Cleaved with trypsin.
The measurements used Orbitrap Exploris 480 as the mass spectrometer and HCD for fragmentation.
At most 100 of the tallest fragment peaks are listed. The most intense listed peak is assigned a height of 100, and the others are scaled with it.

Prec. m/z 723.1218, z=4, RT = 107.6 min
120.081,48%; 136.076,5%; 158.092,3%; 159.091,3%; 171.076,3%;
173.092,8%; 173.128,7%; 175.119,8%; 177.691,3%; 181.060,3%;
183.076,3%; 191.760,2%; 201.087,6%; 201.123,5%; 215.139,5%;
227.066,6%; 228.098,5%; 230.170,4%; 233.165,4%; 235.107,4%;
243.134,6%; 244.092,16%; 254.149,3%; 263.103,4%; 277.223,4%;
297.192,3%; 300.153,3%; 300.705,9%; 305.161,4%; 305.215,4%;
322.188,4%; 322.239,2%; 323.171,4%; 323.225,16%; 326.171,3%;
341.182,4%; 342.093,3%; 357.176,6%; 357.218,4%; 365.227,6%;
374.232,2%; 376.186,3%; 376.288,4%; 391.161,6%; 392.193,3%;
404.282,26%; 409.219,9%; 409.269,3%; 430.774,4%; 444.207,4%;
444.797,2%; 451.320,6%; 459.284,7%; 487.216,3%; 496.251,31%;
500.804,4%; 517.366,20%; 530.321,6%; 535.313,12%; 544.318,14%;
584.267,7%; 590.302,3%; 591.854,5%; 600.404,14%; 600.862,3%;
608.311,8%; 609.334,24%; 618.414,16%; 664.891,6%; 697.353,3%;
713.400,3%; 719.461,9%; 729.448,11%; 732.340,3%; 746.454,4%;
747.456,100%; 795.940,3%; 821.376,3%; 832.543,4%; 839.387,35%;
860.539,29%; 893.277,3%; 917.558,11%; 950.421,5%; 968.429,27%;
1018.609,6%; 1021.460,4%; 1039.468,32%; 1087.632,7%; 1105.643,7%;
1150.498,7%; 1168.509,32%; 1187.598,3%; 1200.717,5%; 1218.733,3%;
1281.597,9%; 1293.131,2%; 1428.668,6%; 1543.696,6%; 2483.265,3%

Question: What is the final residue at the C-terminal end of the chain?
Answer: R, arginine.

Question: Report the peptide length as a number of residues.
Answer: 23 residues.

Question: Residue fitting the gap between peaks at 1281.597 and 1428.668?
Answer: That is a gap of 147.071, so it matches phenylalanine (F) (residue mass 147.068).

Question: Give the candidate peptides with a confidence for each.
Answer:
1) (tmtpro)-VLTQ(deam)IGTSIQDFIEAEDDLSSFR, probability 99%

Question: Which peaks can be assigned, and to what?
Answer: 120.081 = Imm-F, 158.092 = y1-NH3+, 173.092 = int. EA-CO, 173.128 = int. SI-CO, 175.119 = y1+, 183.076 = int. EA-H2O, 201.087 = int. EA, 201.123 = int. SI, 215.139 = int. LT, 235.107 = int. SF, 243.134 = int. Q(deam)I, 244.092 = int. QD, 263.103 = int. DF, 300.153 = int. Q(deam)IG, 305.161 = y2-NH3+, 305.215 = cleaved tag, 322.188 = y2+, 357.176 = int. IQD, 376.186 = int. DFI, 376.288 = a1+, 391.161 = int. QDF, 392.193 = y3-NH3+, 404.282 = b1+, 409.219 = y3+, 444.207 = int. SIQD, 496.251 = y4+, 517.366 = b2+, 600.404 = b3-H2O+, 609.334 = y5+, 618.414 = b3+, 719.461 = a4+, 729.448 = b4-H2O+, 747.456 = b4+, 821.376 = y7-H2O+, 832.543 = a5+, 839.387 = y7+, 860.539 = b5+, 917.558 = b6+, 950.421 = y8-H2O+, 968.429 = y8+, 1018.609 = b7+, 1021.460 = y9-H2O+, 1039.468 = y9+, 1087.632 = b8-H2O+, 1105.643 = b8+, 1150.498 = y10-H2O+, 1168.509 = y10+, 1200.717 = b9-H2O+, 1218.733 = b9+, 1281.597 = y11+, 1428.668 = y12+, 1543.696 = y13+

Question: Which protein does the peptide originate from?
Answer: Periostin (POSTN, Q15063), residues 229 to 251.

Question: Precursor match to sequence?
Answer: The theoretical m/z is 723.1227, which gives an error of -1.2 ppm.